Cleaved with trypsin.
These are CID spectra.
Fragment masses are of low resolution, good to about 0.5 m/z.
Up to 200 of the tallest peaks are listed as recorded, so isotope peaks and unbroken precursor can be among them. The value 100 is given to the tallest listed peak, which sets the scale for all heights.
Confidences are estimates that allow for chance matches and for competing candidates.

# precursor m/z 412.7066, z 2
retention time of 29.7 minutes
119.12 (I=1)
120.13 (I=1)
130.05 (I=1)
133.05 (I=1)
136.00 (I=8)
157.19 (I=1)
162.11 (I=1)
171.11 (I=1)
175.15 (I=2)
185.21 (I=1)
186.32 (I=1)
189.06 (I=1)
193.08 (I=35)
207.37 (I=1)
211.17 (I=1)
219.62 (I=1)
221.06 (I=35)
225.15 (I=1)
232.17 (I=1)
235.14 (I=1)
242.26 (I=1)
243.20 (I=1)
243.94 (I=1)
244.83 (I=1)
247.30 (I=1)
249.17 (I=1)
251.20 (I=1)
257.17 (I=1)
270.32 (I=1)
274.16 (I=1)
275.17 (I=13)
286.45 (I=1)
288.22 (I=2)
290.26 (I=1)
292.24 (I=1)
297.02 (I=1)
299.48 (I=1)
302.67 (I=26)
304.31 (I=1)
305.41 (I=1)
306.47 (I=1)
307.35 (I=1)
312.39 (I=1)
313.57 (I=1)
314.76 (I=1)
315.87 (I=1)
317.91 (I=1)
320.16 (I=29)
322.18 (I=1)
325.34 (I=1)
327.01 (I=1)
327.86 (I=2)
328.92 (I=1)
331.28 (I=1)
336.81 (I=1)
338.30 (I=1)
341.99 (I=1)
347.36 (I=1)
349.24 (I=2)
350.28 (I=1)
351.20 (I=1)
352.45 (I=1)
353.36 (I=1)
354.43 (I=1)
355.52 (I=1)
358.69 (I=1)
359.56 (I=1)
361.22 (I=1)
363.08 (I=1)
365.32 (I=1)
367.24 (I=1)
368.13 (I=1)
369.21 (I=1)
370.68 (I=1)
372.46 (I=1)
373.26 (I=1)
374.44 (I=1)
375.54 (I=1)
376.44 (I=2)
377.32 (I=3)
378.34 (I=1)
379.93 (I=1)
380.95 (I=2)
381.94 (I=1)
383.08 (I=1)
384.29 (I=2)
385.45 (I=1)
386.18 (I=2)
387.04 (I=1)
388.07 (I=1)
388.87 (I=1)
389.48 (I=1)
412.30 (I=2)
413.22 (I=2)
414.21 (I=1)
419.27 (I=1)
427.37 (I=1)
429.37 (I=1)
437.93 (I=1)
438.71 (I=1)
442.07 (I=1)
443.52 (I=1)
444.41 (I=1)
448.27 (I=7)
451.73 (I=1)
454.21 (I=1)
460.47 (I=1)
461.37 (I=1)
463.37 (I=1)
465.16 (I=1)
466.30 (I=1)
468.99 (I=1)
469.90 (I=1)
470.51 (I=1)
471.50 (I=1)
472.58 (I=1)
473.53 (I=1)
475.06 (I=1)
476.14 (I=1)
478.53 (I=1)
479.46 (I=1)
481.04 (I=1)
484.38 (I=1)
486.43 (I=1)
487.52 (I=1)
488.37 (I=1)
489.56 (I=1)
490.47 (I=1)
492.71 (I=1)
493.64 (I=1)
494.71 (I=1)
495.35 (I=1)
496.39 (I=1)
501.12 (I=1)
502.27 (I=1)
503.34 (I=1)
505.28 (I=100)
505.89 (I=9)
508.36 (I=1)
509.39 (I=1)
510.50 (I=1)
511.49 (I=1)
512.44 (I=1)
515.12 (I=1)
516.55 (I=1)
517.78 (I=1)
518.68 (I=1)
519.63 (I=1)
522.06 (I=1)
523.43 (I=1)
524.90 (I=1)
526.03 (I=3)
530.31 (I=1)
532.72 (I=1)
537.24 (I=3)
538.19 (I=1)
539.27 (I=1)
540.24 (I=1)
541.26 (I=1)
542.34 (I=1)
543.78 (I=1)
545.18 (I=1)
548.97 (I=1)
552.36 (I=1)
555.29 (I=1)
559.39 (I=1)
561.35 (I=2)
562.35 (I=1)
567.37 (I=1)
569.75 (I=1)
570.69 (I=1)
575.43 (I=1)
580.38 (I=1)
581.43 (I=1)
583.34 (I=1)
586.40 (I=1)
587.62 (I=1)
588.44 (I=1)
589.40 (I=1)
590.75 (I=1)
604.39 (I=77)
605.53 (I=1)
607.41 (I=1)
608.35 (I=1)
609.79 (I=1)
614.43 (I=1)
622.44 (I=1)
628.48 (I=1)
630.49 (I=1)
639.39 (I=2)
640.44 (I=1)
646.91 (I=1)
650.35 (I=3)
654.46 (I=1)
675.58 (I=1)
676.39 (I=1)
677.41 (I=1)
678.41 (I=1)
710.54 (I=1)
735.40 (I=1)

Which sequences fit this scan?
GYVGC[+57.0215]IR, 99%

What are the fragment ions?
y4 = 505.28 | y5 = 604.39 | b2 = 221.06 | a2 = 193.08 | b3 = 320.16 | y5++ = 302.67 | immonium Y = 136.00 | y3 = 448.27 | b6 = 650.35 | b4 = 377.32 | b5 = 537.24 | y2 = 288.22 | y6++ = 384.29 | b4 isotope = 378.34 | y5 isotope = 605.53 | b5 isotope = 538.19

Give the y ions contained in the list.
y2, y3, y4, y5 and y6.

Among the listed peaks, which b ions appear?
b2, b3, b4, b5 and b6.

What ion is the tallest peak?
The ion observed at m/z 505.28 is y4. It represents the last 4 residues (GCIR), charge 1+.

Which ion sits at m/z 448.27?
m/z 448.27 = y3; the last 3 residues (CIR), charge 1+.